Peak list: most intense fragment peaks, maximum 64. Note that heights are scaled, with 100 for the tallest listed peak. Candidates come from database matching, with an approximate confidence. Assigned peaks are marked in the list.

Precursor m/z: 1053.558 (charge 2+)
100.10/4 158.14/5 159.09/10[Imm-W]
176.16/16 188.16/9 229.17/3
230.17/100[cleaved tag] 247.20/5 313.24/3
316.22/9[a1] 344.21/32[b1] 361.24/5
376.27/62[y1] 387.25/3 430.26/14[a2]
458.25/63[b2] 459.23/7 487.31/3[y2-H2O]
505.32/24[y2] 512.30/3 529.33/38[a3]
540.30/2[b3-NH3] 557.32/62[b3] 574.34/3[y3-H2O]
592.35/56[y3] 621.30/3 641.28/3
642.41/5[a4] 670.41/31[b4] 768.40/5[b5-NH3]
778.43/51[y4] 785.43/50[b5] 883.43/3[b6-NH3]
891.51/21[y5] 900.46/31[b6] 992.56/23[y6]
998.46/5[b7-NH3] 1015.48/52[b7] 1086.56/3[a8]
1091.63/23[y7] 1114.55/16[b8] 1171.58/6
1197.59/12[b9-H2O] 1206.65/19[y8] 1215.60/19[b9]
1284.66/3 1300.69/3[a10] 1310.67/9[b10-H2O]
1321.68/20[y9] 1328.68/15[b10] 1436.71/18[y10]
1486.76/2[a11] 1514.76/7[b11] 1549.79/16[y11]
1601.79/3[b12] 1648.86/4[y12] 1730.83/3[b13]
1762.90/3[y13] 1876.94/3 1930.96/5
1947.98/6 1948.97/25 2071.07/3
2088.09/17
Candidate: (tmt)-NNVIDDDVTLWSEK(tmt) (prob. 99%)
Modified residues: a TMT 6/10/11-plex tag on the N-terminus and a TMT 6/10/11-plex tag on K14
Molecular formula: C87[13C]8H150N20[15N]2O31
Monoisotopic mass: 2105.1046 Da
Matched intensity: 88%
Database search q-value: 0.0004
Organism: Nematostella vectensis
Residues whose order the peaks leave open: none

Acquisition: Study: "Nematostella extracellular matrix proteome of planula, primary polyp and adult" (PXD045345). Sampled organism(s): Nematostella vectensis. Conditions of this sample: material: decellularized mesoglea (extracellular matrix). The enzyme used for digestion was trypsin. The instrument used was Q Exactive.